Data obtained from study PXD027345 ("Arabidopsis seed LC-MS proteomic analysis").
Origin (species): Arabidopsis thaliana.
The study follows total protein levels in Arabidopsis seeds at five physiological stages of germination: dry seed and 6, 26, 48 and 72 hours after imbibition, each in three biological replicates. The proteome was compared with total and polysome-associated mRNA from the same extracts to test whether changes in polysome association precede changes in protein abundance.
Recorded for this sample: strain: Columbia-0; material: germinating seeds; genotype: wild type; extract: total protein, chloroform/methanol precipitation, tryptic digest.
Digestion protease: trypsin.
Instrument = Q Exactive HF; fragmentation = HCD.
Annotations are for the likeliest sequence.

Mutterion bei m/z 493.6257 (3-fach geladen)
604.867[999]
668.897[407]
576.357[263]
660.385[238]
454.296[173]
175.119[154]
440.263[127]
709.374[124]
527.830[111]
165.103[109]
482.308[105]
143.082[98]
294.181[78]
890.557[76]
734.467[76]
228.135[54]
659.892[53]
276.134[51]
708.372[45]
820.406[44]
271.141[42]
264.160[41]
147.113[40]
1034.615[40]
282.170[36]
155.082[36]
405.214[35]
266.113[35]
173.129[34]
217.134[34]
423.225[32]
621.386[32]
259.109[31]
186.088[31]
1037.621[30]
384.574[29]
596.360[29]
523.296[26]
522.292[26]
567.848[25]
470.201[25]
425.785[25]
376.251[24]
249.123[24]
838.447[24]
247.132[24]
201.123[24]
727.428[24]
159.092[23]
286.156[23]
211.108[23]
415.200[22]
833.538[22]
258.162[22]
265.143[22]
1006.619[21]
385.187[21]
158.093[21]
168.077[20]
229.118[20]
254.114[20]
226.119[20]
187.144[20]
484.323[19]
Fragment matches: 175.12 [y1], 482.31 [y4], 376.25 [y6++], 425.79 [y7++], 454.30 [y8++], 527.83 [y9++], 576.36 [y10++], 384.57 [y10+++], 604.87 [y11++], 668.90 [y12++], 143.08 [b1], 271.14 [b2], 158.09 [y1-NH3], 621.39 [y5-NH3], 734.47 [y6-NH3], 833.54 [y7-NH3], 890.56 [y8-NH3], 1037.62 [y9-NH3], 567.85 [y10-NH3++], 596.36 [y11-NH3++], 660.39 [y12-NH3++], 254.11 [b2-NH3], 155.08 [internal GP], 186.09 [internal QG]
Best match: (carb)-VQGPFGVIRPPLR (highly likely)
Mods: carbamylation on the N-terminus; Theoretical neutral mass: 1477.8518 Da; Explained intensity: 67%; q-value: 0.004; Observed mass: 1477.855 Da